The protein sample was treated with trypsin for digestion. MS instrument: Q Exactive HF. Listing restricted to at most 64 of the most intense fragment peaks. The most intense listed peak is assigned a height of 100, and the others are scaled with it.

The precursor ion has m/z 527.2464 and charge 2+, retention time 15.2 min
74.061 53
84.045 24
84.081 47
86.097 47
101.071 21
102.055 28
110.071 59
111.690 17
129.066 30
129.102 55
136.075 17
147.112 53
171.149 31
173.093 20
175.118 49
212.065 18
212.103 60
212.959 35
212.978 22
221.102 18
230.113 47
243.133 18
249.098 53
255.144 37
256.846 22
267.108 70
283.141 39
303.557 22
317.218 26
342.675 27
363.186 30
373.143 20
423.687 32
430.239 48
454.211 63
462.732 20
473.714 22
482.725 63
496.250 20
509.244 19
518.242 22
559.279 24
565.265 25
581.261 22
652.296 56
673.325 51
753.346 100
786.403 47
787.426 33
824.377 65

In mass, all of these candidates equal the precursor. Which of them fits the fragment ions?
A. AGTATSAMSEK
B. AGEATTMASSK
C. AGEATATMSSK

(A)
Matched b and y ions per candidate: 9 for A, 2 for B and 2 for C.

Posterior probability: 99%
Peaks accounted for:
74.061: Imm-T
84.045: Imm-E-H2O
84.081: Imm-K-NH3
101.071: a2+
102.055: Imm-E
129.066: b2+
129.102: y1-H2O+
147.112: y1+
212.103: b3-H2O+
230.113: b3+
283.141: y5++
363.186: y3+
454.211: y9-H2O++
482.725: y10-H2O++
518.242: precursor-H2O++
565.265: y5+
652.296: y6+
753.346: y7+
824.377: y8+